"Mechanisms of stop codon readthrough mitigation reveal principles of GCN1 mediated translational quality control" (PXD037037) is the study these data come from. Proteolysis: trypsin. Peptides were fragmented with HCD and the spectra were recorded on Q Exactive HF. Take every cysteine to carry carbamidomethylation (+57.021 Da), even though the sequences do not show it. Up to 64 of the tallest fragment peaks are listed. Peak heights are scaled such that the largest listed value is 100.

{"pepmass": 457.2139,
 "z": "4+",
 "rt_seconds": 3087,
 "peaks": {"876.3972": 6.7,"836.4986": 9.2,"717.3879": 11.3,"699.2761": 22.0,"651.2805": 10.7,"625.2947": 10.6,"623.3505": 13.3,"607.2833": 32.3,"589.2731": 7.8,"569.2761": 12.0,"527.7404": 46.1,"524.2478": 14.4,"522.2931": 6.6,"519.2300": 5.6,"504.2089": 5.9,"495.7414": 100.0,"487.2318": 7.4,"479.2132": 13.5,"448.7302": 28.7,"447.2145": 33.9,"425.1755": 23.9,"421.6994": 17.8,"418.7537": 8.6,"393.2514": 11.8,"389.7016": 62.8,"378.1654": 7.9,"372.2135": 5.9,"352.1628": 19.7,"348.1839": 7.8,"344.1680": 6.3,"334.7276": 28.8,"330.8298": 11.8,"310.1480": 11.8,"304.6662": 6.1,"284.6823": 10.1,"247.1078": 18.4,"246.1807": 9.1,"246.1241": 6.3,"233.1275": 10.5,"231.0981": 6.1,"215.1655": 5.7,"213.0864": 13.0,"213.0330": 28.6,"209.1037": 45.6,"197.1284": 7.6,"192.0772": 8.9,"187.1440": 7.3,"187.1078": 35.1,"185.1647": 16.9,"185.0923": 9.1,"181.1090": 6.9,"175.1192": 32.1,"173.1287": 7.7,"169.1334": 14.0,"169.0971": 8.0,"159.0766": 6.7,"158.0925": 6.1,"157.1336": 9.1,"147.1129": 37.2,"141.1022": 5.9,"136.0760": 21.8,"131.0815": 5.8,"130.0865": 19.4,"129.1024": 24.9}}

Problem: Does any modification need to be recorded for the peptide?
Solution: Yes. Present: oxidation on M10.

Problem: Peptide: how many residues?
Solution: Residues: 15.

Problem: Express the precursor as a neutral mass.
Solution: The calculation (m/z − 1.00728) × 4 returns 1824.826 Da.

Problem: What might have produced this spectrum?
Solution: AHTDVTFPDM[+15.9949]SNYRR, probability 0.99

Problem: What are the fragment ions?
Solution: 175.1192 = y1+, 304.6662 = y4++, 348.1839 = y5++, 421.6994 = y6++, 479.2132 = y7++, 527.7404 = y8++, 352.1628 = y8+++, 209.1037 = b2+, 310.1480 = b3+, 425.1755 = b4+, 524.2478 = b5+, 625.2947 = b6+, 158.0925 = y1-NH3+, 389.7016 = y6-CH4SO++, 447.2145 = y7-CH4SO++, 495.7414 = y8-CH4SO++, 519.2300 = y8-NH3++, 607.2833 = b6-H2O+, 181.1090 = a2+, 136.0760 = imm Y